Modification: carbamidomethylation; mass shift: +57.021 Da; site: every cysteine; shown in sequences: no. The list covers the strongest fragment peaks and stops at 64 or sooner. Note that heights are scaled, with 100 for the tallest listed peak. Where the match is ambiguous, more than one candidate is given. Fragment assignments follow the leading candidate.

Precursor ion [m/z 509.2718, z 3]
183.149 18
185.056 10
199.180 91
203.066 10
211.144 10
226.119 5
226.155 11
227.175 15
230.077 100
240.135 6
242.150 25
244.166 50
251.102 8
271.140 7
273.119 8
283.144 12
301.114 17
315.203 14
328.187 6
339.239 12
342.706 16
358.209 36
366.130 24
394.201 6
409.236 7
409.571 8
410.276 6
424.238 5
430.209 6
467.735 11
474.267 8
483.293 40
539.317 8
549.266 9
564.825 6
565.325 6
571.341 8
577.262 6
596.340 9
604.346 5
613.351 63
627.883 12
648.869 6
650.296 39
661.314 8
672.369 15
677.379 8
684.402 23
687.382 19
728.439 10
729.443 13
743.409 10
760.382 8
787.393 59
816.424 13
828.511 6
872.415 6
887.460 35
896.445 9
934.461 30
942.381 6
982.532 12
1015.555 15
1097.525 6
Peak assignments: 230.077 -> b3, 613.351 -> y12^2, 244.166 -> y2, 483.293 -> y5, 887.460 -> y9, 242.150 -> y5^2, 687.382 -> y7, 301.114 -> b4, 1015.555 -> y10, 315.203 -> y3, 816.424 -> y8, 339.239 -> PLK internal, 226.155 -> y2-H2O, 596.340 -> PLKAEG internal, 896.445 -> b10, 677.379 -> y14^2, 539.317 -> PLKAE internal, 273.119 -> a4, 648.869 -> y13^2, 410.276 -> APLK internal, 565.325 -> y11^2 isotope, 240.135 -> PAA internal, 564.825 -> y11^2, 604.346 -> y12-H2O^2, 226.119 -> GAP internal
Best hit: N[Deamidated]GGAPLKAEGFPAAPK
Certainty: fairly high, 95%
Alternatives: none close
Modified residues: deamidation on N1; Formula: C69H108N18O21; Mass error: -0.0 ppm; Explained intensity: 45%; Backbone bonds with an ion: 12 of 15; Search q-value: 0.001; Protein: Reticulon-like protein (CTHT_0038600, G0S8M4); Stretches of unproven order: N1-G2, P12-A13, P15-K16

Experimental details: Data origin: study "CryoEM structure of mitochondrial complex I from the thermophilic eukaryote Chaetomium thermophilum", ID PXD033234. The origin of the sample is Thermochaetoides thermophila. Experimental condition: material: purified mitochondrial complex I. Digest: trypsin. Instrument: Orbitrap Fusion Lumos (fragmentation by HCD).